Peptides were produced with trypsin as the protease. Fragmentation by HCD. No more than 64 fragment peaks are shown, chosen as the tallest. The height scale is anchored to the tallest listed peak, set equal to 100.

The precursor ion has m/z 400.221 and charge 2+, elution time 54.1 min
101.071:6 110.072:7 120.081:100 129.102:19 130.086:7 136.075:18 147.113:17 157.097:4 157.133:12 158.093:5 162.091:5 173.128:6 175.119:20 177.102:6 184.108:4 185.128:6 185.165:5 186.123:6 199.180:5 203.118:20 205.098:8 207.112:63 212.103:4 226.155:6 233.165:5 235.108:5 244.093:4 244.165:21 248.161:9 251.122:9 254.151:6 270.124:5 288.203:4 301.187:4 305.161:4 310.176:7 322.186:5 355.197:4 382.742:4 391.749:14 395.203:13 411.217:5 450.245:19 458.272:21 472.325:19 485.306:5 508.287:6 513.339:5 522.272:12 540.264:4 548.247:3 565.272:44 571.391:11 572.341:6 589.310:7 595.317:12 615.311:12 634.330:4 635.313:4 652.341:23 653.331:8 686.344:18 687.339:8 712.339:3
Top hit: IAGFYTK (0.65)
Peak labels:
ion	m/z
y1	147.113
y2	248.161
y3	411.217
y5	615.311
y6	686.344
b2	185.128
b6	653.331
y1-18	129.102
y1-17	130.086
b6-18	635.313
a2	157.133
imm F	120.081
imm Y	136.075